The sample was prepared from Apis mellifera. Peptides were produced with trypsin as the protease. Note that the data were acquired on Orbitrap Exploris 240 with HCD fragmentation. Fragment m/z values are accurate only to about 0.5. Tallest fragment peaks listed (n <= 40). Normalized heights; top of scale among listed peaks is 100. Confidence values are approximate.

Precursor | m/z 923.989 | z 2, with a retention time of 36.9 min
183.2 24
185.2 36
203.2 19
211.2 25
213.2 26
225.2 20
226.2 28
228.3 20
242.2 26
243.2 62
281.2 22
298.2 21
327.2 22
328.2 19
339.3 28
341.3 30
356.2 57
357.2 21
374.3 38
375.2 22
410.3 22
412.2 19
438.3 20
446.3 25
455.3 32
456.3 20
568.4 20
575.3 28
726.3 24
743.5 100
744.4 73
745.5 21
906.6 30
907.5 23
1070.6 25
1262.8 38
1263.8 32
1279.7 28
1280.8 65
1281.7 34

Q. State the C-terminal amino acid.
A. K, lysine.

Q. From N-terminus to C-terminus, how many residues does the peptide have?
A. A total of 16 residues.

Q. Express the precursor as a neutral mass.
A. By the relation M = (m/z − 1.00728) × 2, M is 1845.963 Da.

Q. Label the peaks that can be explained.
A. 446.3 (y4), 575.3 (y5), 743.5 (y7), 906.6 (y8), 1279.7 (y11), 213.2 (b2), 341.3 (b3), 455.3 (b4), 568.4 (b5), 726.3 (y7-NH3), 438.3 (b4-NH3), 185.2 (a2)

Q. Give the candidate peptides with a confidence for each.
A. VLQNLPIYYPAENGQK 0.99

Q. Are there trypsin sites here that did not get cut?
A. No missed cleavages.